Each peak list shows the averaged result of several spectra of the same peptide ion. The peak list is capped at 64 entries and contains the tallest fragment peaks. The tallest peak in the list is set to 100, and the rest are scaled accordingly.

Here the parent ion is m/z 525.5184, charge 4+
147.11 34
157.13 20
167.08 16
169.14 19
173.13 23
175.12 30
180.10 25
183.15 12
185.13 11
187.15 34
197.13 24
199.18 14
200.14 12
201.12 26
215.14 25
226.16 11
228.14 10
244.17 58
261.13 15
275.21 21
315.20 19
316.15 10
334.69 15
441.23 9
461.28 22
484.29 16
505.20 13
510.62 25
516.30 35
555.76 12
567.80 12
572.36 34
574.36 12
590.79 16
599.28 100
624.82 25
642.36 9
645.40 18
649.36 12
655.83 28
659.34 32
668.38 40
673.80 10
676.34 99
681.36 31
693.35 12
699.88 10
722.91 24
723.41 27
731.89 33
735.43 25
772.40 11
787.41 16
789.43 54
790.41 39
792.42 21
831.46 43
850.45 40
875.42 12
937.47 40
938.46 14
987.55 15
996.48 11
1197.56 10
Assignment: QRYLDLISNDESRNTFK 0.90
Mods: none
Formula: C90H143N27O31
Theoretical neutral mass: 2098.0443 Da
Source protein: Lysine--tRNA ligase (lysS, P0A8N3)
Protein's organism: Escherichia coli
Order not shown by the fragments: Q1-D5, E11-F16
Labelled peaks: 599.28 -> y10(2+) | 676.34 -> b5 | 789.43 -> b6 | 147.11 -> y1 | 655.83 -> y11(2+) | 555.76 -> y9(2+) | 772.40 -> b6-NH3 | 996.48 -> y8 | 1197.56 -> y10 | 441.23 -> y7(2+)

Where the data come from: In terms of species, the sample is from Escherichia coli. Fragmented using HCD.